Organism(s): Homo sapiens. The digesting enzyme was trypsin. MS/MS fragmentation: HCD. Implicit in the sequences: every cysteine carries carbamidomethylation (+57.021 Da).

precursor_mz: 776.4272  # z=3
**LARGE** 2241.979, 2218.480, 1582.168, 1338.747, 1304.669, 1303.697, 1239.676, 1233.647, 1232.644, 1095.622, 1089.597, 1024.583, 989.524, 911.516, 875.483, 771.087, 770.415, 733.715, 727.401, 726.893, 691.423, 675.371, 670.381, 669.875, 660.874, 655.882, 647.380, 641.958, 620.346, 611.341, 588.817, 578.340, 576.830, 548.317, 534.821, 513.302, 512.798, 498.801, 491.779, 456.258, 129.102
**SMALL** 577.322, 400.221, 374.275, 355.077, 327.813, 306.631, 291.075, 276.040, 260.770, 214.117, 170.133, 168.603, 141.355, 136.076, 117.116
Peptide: KAGLAHLYGIAGSVNVTGDEVKK (prob. 99%)
Monoisotopic mass: 2326.2645 Da; Mass error: -2.0 ppm; Explained intensity: 70%; Backbone bonds with an ion: 11 of 22; From protein: Fructose-1,6-bisphosphatase isozyme 2 (FBP2, O00757); Organism: Homo sapiens; Neutral mass: 2326.260 Da; Residues the ladder does not order: K1-H6, Y8-G9, V16-T17, G18-E20, V21-K23
Interpreted peaks: 374.275 y3; 675.371 y6; 875.483 y8; 989.524 y9; 1232.644 y12; 1303.697 y13; 578.340 b6; 691.423 b7; 911.516 b9; 456.258 b9++; 1024.583 b10; 512.798 b10++; 1095.622 b11; 548.317 b11++; 576.830 b12++; 1239.676 b13; 620.346 b13++; 1338.747 b14; 669.875 b14++; 726.893 b15++; 129.102 y1-H2O; 611.341 b13-H2O++; 660.874 b14-H2O++; 770.415 p-H2O+++; 214.117 VN internal; 400.221 SVNV internal; 136.076 immonium Y; 670.381 b14++ 13C; 1233.647 y12 13C